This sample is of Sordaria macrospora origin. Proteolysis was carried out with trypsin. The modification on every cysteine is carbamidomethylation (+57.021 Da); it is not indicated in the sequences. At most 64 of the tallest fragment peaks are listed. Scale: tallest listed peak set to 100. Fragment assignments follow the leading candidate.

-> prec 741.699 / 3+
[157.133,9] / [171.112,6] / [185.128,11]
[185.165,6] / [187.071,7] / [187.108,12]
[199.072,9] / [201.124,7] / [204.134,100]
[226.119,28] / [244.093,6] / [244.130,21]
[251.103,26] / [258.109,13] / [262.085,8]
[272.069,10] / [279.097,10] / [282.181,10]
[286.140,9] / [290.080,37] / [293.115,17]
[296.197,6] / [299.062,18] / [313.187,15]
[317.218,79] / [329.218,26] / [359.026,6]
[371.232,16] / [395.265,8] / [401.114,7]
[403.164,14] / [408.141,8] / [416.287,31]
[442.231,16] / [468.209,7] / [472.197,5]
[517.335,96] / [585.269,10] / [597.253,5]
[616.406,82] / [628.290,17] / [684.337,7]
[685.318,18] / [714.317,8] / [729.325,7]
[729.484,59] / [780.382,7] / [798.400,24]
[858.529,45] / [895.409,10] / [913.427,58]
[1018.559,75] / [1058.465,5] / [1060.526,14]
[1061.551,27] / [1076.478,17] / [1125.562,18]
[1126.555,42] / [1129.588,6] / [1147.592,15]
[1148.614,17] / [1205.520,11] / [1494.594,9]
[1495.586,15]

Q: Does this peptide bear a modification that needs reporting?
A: None to report.

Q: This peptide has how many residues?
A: 20 residues in total.

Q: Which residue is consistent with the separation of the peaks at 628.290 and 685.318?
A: For a gap of 57.028, the match is glycine (G), with residue mass 57.021.

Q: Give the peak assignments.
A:
204.134: y2 +GK
317.218: y3 +I
416.287: y4 +V
517.335: y5 +T
616.406: y6 +V
729.484: y7 +L
858.529: y8 +E
1018.559: y9 +C
1147.592: y10 +E
185.128: b2 +LA
313.187: b3 +Q
442.231: b4 +E
628.290: b6 +GE
685.318: b7 +G
798.400: b8 +L
913.427: b9 +D
1076.478: b10 +Y
1205.520: b11 +E
1494.594: b13 +CE
187.108: y2-NH3
1129.588: y10-H2O
780.382: b8-H2O
895.409: b9-H2O
157.133: a2
171.112: internal GL
187.071: internal EG
201.124: internal VT
244.093: internal GEG
251.103: internal DY-CO
258.109: internal QE
262.085: internal EC-CO
272.069: internal EC-H2O
279.097: internal DY
286.140: internal GLD
290.080: internal EC
293.115: internal YE
403.164: internal CEL
408.141: internal DYE
1495.586: b13 isotope

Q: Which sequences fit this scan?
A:
* LAQEGEGLDYECELVTVIGK [99%]

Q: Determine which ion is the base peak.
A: The peak at m/z 204.134 is the ion y2, which here means the last 2 residues (GK), charge 1+.

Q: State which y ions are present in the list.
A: y2, y3, y4, y5, y6, y7, y8, y9 and y10.

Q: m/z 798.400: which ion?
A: That's b8 at m/z 798.400, in other words the first 8 residues (LAQEGEGL), charge 1+.

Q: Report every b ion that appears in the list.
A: b2, b3, b4, b6, b7, b8, b9, b10, b11 and b13.